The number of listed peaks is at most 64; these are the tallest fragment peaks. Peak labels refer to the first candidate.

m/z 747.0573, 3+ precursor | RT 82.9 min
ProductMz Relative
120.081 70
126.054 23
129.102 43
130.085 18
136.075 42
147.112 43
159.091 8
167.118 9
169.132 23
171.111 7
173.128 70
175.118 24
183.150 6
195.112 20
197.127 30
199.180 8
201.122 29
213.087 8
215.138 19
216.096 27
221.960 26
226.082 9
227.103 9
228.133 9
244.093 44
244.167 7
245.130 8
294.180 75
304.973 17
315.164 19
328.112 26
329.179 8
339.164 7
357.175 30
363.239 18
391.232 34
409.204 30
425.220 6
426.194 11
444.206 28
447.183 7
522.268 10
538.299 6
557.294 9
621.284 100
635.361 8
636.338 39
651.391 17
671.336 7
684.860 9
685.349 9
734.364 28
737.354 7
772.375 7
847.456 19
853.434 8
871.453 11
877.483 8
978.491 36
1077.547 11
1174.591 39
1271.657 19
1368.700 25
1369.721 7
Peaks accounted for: {"y1-18": 129.102, "y1-17": 130.085, "y1": 147.112, "a2": 216.096, "b2-18": 226.082, "b2": 244.093, "a3": 329.179, "b3-18": 339.164, "b3": 357.175, "b5": 557.294, "y12^2": 684.860, "b6": 685.349, "b8-18": 853.434, "b8": 871.453, "y12": 1368.700}
Matches: {"NELTVQVSSLHAALEQERSK": "good"}
Modified residues: none | Chemical formula: C94H159N29O34 | Calculated monoisotopic mass: 2238.1604 Da | Precursor error: -4.6 ppm | Protein: G kinase-anchoring protein 1 (Gkap1, Q9JMB0) | Location: 320-339 | Protein's organism: Mus musculus | Observed mass: 2238.150 Da

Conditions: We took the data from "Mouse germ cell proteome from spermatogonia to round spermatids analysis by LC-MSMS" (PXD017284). The analysed material came from Mus musculus. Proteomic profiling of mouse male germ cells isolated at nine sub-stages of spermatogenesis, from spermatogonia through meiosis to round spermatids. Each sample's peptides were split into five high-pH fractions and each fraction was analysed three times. Sample conditions: material: male germ cells; fraction: fraction 3. The peptides result from digestion with trypsin. The mass spectrometer used was Q Exactive HF, with HCD as the fragmentation method.